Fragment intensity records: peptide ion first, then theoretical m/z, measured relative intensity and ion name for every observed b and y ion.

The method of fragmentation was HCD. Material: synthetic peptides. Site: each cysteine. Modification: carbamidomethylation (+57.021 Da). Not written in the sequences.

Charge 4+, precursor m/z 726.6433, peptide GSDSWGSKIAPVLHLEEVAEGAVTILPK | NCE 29
145.061 4 b2
147.113 8 y1
244.166 72 y2
286.194 4 y5(2+)
335.729 19 y6(2+)
347.120 4 b4
357.250 32 y3
371.247 2 y7(2+)
399.758 7 y8(2+)
464.279 3 y9(2+)
470.334 25 y4
495.238 7 b10(2+)
499.798 2 y10(2+)
533.199 4 b5
571.381 100 y5
590.221 2 b6
602.972 4 b17(3+)
635.995 3 b18(3+)
670.450 61 y6
702.688 3 b20(3+)
718.370 11 b14(2+)
721.695 7 b21(3+)
741.487 20 y7
745.374 3 b22(3+)
774.912 6 b15(2+)
798.508 73 y8
805.348 3 b8
812.080 9 b24(3+)
839.433 11 b16(2+)
903.955 76 b17(2+)
909.522 11 y17(2+)
918.432 6 b9
920.504 4 y26(3+)
927.551 24 y9
949.515 3 y27(3+)
953.489 84 b18(2+)
958.049 10 y18(2+)
989.007 66 b19(2+)
998.588 8 y10
1053.529 21 b20(2+)
1082.039 34 b21(2+)
1117.558 33 b22(2+)
1167.092 4 b23(2+)
1298.674 3 b13

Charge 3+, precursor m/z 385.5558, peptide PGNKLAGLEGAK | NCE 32
147.113 40 y1
155.081 20 b2
199.113 3 b4(2+)
218.150 12 y2
255.655 18 b5(2+)
259.153 3 y5(2+)
269.124 24 b3
275.171 49 y3
291.174 9 b6(2+)
319.685 2 b7(2+)
323.182 3 y7(2+)
397.219 32 b4
404.214 40 y4
440.748 3 b9(2+)
443.771 14 y9(2+)
469.259 8 b10(2+)
500.793 5 y10(2+)
510.303 7 b5
517.298 16 y5
529.304 30 y11(2+)
574.320 78 y6
581.341 4 b6
638.362 9 b7
645.357 100 y7
751.446 3 b8
758.441 29 y8
886.536 2 y9

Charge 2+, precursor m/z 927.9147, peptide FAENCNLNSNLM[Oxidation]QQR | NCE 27
175.119 21 y1
219.113 22 b2
303.178 24 y2
348.155 10 b3
431.236 36 y3
462.198 16 b4
578.271 46 y4
622.229 13 b5
691.356 23 y5
697.319 5 y11(2+)
736.272 6 b6
754.341 15 y12(2+)
805.398 31 y6
818.862 7 y13(2+)
849.356 20 b7
854.380 5 y14(2+)
892.431 62 y7
963.399 8 b8
1006.473 100 y8
1050.431 4 b9
1119.557 35 y9
1164.474 3 b10
1233.600 40 y10
1277.558 7 b11
1393.631 22 y11
1424.593 1 b12
1507.674 10 y12
1552.652 1 b13
1636.717 4 y13
1680.710 1 b14

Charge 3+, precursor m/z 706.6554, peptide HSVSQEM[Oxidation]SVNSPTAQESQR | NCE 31
175.119 13 y1
225.098 10 b2
324.159 9 y5(2+)
324.167 9 b3
390.210 14 y3
408.171 20 b7(2+)
411.199 9 b4
451.687 11 b8(2+)
458.728 48 y8(2+)
502.244 12 y9(2+)
519.252 19 y4
539.257 9 b5
601.759 26 b11(2+)
647.311 24 y5
668.300 27 b6
718.348 28 y6
815.335 18 b7
819.396 27 y7
902.367 24 b8
916.448 100 y8
1001.436 21 b9
1003.480 28 y9
1115.479 16 b10
1117.523 51 y10
1202.511 10 b11

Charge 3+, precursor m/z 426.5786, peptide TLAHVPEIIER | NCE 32
175.119 31 y1
212.121 1 b4(2+)
215.139 12 b2
261.655 1 b5(2+)
265.668 1 y4(2+)
286.176 1 b3
304.162 25 y2
310.182 2 b6(2+)
374.703 1 b7(2+)
378.716 18 y6(2+)
417.246 65 y3
423.235 30 b4
431.245 1 b8(2+)
496.780 4 y8(2+)
522.303 32 b5
530.330 44 y4
532.298 4 y9(2+)
588.840 2 y10(2+)
619.356 2 b6
659.372 17 y5
748.399 11 b7
756.425 100 y6
855.493 19 y7
861.483 1 b8
992.552 1 y8

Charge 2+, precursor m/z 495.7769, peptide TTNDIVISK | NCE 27
147.113 4 y1
203.103 40 b2
234.145 19 y2
317.146 1 b3
347.229 14 y3
394.729 2 y7(2+)
432.173 6 b4
445.253 9 y8(2+)
446.297 16 y4
545.257 2 b5
559.381 11 y5
644.325 3 b6
674.408 21 y6
757.409 1 b7
788.451 100 y7
889.499 15 y8

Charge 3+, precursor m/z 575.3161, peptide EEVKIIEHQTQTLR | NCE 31
175.119 16 y1
259.092 44 b2
288.203 4 y2
358.161 5 b3
373.711 4 y6(2+)
389.251 15 y3
442.241 44 y7(2+)
486.256 2 b4
489.766 18 b8(2+)
506.762 13 y8(2+)
517.309 23 y4
553.796 12 b9(2+)
563.304 92 y9(2+)
599.340 7 b5
618.357 100 y5
619.846 63 y10(2+)
668.349 2 b11(2+)
683.894 66 y11(2+)
712.424 4 b6
733.428 49 y12(2+)
746.416 68 y6
797.949 3 y13(2+)
841.467 10 b7
883.474 21 y7
978.525 10 b8
1012.517 12 y8
1125.601 9 y9
1238.685 3 y10

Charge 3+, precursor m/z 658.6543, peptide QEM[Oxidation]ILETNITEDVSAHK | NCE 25
147.113 6 y1
442.241 10 y4
443.717 26 y8(2+)
518.228 5 b4
557.280 17 y10(2+)
607.804 18 y11(2+)
656.336 26 y6
672.326 46 y12(2+)
728.868 78 y13(2+)
760.355 7 b6
785.379 59 y7
858.927 22 y15(2+)
886.427 100 y8
975.445 10 b8
999.511 8 y9

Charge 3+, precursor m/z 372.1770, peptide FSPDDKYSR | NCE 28
175.119 5 y1
213.111 1 y3(2+)
235.108 13 b2
262.151 9 y2
277.158 5 y4(2+)
334.672 18 y5(2+)
392.185 16 y6(2+)
425.214 29 y3
440.712 100 y7(2+)
484.228 44 y8(2+)
553.309 16 y4
668.336 25 y5
783.363 32 y6
880.416 1 y7

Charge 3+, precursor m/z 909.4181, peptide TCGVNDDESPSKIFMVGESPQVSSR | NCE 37
175.119 25 y1
262.086 36 b2
262.151 6 y2
319.107 49 b3
349.183 13 y3
418.175 8 b4
448.251 10 y4
576.310 8 y5
673.363 47 y6
760.395 53 y7
889.437 18 y8
946.459 100 y9
1045.527 61 y10
1155.039 4 y21(2+)
1176.568 42 y11
1323.636 47 y12
1403.611 4 b13
1436.720 21 y13
1748.900 7 y16

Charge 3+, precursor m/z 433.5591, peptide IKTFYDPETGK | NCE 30
147.113 10 y1
204.134 15 y2
242.186 8 b2
266.142 62 y5(2+)
305.182 50 y3
323.656 1 y6(2+)
343.234 3 b3
384.700 3 b6(2+)
434.225 19 y4
490.302 3 b4
531.277 100 y5
593.293 6 y10(2+)
646.304 11 y6
653.366 4 b5
768.393 7 b6
809.368 5 y7
956.436 3 y8
1057.484 3 y9

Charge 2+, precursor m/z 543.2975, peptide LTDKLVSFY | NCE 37
182.081 100 y1
215.139 17 b2
329.150 32 y2
330.166 7 b3
416.182 3 y3
458.261 34 b4
515.250 1 y4
571.345 27 b5
628.334 1 y5
670.413 12 b6
756.429 4 y6
757.445 15 b7
871.456 6 y7
904.514 3 b8
972.504 4 y8

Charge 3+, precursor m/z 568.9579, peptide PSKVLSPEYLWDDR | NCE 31
157.097 3 b3(2+)
175.119 14 y1
185.092 6 b2
290.146 41 y2
296.130 3 y4(2+)
306.689 1 b6(2+)
313.187 8 b3
352.672 5 y5(2+)
355.216 5 b7(2+)
405.173 22 y3
412.255 6 b4
419.737 13 b8(2+)
434.203 2 y6(2+)
501.269 13 b9(2+)
525.340 8 b5
547.251 13 y8(2+)
557.811 3 b10(2+)
590.767 2 y9(2+)
591.252 100 y4
612.372 18 b6
704.336 44 y5
760.891 1 y12(2+)
804.407 3 y13(2+)
838.467 17 b8
867.400 41 y6
996.442 9 y7
1001.530 12 b9
1093.495 6 y8
1114.614 4 b10
1180.527 1 y9
1293.611 1 y10

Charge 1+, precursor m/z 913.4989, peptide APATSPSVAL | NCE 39
132.102 3 y1
169.097 100 b2
203.139 20 y2
240.134 40 b3
302.207 6 y3
341.182 20 b4
389.239 3 y4
428.214 17 b5
486.292 27 y5
525.267 5 b6
573.324 2 y6
711.367 3 b8
782.404 1 b9
842.462 1 y9